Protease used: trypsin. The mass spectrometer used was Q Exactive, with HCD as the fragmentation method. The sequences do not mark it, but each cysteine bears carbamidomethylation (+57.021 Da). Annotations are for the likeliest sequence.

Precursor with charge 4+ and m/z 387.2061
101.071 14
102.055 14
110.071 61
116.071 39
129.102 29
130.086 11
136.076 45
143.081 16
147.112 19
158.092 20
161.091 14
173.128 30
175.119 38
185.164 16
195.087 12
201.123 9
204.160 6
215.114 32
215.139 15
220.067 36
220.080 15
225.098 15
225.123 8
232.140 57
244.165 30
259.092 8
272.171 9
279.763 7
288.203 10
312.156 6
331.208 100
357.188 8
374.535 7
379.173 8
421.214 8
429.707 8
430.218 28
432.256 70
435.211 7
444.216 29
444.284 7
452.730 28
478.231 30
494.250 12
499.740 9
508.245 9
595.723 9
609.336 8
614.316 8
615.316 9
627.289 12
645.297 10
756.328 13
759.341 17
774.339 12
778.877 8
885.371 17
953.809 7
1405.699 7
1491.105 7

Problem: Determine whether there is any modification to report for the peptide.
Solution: No modification to report.

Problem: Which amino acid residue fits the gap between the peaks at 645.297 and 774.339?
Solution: Taking the difference yields 129.042, in agreement with glutamate (E), residue mass 129.043.

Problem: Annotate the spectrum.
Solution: 175.119 (y1) | 232.140 (y2) | 331.208 (y3) | 432.256 (y4) | 225.098 (b2) | 645.297 (b5) | 774.339 (b6) | 444.216 (b7(2+)) | 508.245 (b8(2+)) | 158.092 (y1-NH3) | 215.114 (y2-NH3) | 627.289 (b5-H2O) | 756.328 (b6-H2O) | 435.211 (b7-H2O(2+)) | 173.128 (int. VT-CO) | 201.123 (int. VT) | 259.092 (int. EE) | 101.071 (imm. Q) | 102.055 (imm. E) | 110.071 (imm. H) | 136.076 (imm. Y)

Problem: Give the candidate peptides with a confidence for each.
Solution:
#1 HSKYEELQVTVGR	0.99

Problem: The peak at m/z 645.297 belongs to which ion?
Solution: Peak at m/z 645.297, assigned b5: the first 5 residues (HSKYE), charge 1+.

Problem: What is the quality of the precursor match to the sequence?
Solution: Calculated m/z: 387.2060; error: +0.4 ppm.

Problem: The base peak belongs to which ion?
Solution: Assignment for m/z 331.208: y3, i.e. the last 3 residues (VGR), charge 1+.

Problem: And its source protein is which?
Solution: Keratin, type II cytoskeletal 2 epidermal (KRT2, P35908, Homo sapiens), residues 372 to 384.